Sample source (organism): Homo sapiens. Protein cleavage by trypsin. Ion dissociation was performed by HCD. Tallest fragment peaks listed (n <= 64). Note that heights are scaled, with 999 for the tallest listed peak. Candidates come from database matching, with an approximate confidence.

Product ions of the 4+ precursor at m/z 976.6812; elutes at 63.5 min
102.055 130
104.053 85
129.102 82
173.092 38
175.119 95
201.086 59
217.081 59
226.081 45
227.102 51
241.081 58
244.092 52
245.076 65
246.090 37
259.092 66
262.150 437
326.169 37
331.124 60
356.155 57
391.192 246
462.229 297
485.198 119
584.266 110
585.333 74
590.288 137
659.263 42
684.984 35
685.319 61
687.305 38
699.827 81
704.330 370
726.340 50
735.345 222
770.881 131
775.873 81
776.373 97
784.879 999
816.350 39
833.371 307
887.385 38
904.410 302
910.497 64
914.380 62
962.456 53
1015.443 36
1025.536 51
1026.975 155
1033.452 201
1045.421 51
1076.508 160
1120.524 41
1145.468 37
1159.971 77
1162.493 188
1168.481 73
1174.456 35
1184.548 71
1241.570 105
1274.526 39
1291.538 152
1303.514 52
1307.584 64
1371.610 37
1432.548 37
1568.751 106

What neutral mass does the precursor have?
Taking the proton mass 1.00728 off the m/z and then multiplying by 4 gives 3902.696 Da.

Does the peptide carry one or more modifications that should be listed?
Yes. Mods: deamidation on N9.

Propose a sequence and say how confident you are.
KAKQEPEVN(deam)GGSGDAVPSGNEVSENMEEEAENQAESR
Reliability: 99%
Competing matches: none in contention

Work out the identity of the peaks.
| m/z | ion |
|---|---|
| 784.879 | b16 2+ |
| 262.150 | y2 |
| 704.330 | y6 |
| 833.371 | y7 |
| 904.410 | y8 |
| 462.229 | y4 |
| 391.192 | y3 |
| 735.345 | b15 2+ |
| 1033.452 | y9 |
| 1162.493 | y10 |
| 1076.508 | b22 2+ |
| 1026.975 | b21 2+ |
| 1291.538 | y11 |
| 590.288 | y5 |
| 102.055 | E immonium |
| 485.198 | internal PSGNE |
| 584.266 | internal PSGNEV |
| 1568.751 | b16 |
| 1241.570 | b25 2+ |
| 776.373 | b16-NH3 2+ |
| 175.119 | y1 |
| 104.053 | M immonium |
| 699.827 | b14 2+ |
| 775.873 | b16-H2O 2+ |
| 1159.971 | y21-NH3 2+ |
| 585.333 | b5 |
| 1168.481 | y21 2+ |
| 1184.548 | b24 2+ |
| 259.092 | internal EE |
| 910.497 | b8 |
| 685.319 | b21 3+ isotope |
| 331.124 | internal SEN |
| 201.086 | internal EA |
| 217.081 | internal SE |
| 241.081 | internal EE-H2O |
| 356.155 | internal PSGN |
| 962.456 | b20 2+ |
| 244.092 | internal NE |
| 227.102 | internal EP |
| 726.340 | b15-H2O 2+ |
| 226.081 | internal NE-H2O |
| 816.350 | y7-NH3 |
| 687.305 | y6-NH3 |
| 173.092 | internal EA-CO |
| 887.385 | y8-NH3 |
| 246.090 | internal NM |
| 326.169 | internal PEV |
| 1371.610 | b27 2+ |
| 1145.468 | y10-NH3 |
| 1015.443 | y9-H2O |
| 684.984 | b21 3+ |

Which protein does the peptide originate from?
Nuclear autoantigenic sperm protein (NASP, P49321), residues 734 to 770.

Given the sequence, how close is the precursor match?
Taking 976.6819 as the calculated m/z, the error equals -0.7 ppm.

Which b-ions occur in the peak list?
b5, b8, b14, b15, b16, b20, b21, b22, b24, b25 and b27.